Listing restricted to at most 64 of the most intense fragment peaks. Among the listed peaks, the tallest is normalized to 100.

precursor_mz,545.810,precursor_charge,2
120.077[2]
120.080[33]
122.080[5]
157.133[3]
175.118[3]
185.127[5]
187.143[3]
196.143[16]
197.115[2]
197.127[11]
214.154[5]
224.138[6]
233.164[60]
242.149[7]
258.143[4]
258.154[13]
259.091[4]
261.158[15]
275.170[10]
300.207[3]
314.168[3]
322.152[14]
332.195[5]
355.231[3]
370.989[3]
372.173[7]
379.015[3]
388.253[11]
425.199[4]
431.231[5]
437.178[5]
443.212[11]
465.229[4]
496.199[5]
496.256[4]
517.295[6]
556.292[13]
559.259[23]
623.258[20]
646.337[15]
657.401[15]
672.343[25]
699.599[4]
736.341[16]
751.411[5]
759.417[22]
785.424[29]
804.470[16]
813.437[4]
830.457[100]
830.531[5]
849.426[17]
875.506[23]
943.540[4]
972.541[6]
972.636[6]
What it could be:
- FIALEELQK (confidence 0.99)
Modifications: none
Explained intensity: 50%
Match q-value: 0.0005
From protein: CLASP domain-containing protein (SS50377_14984, V6LMM6)
Precursor neutral mass: 1089.605 Da
Assignments: 830.457 (y7); 233.164 (a2); 120.080 (imm(F)); 759.417 (y6); 646.337 (y5); 261.158 (b2); 443.212 (int(ALEE)); 388.253 (y3); 275.170 (y2); 372.173 (int(LEE)); 242.149 (int(LQ)); 517.295 (y4); 214.154 (int(LQ-CO)); 332.195 (b3); 185.127 (int(IA)); 259.091 (int(EE)); 943.540 (y8); 813.437 (y7-NH3); 258.143 (y2-NH3); 157.133 (int(IA-CO)); 314.168 (int(ALE))
Probably co-isolated: LTAFILQQR, charge 2, m/z 545.32; its peaks: 175.118 (y1); 431.231 (y3); 657.401 (y5); 804.470 (y6); 875.506 (y7)

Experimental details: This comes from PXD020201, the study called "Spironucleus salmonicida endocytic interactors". The sample was obtained from Spironucleus salmonicida. Sample conditions: extract: native anti-HA co-immunoprecipitation eluate. Digestion of the proteins employed trypsin. Instrument for these spectra: Orbitrap Fusion Lumos.